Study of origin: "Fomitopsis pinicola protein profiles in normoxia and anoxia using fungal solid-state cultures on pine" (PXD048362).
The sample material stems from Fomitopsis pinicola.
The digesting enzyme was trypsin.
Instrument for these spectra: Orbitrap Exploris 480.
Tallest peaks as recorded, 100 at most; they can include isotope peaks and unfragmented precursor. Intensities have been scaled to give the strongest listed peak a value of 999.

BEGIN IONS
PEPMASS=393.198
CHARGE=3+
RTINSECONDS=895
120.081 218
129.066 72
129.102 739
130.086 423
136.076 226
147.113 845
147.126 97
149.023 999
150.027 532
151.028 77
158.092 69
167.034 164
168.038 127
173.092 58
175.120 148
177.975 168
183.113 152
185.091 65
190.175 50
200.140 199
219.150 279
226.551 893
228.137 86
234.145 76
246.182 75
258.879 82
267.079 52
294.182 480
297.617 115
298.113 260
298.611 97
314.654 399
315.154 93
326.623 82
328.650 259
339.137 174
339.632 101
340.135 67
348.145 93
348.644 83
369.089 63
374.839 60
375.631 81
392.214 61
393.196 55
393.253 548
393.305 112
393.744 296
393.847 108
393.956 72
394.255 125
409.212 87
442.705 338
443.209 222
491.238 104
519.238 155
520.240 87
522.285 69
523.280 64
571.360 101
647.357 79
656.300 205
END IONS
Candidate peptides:
* MRGSSHIDFK (confidence 0.99)
PTMs: none; Elemental formula: C50H80N16O15S
Annotation:
147.113,y1
129.102,y1-H2O
294.182,y2
130.086,y1-NH3
442.705,b8^2+
328.650,b6^2+
443.209,b8^2+ isotope
120.081,imm. F
656.300,b6
519.238,b5
491.238,a5
520.240,b5 isotope
409.212,y3
522.285,y4
173.092,b3^2+
393.196,prec^3+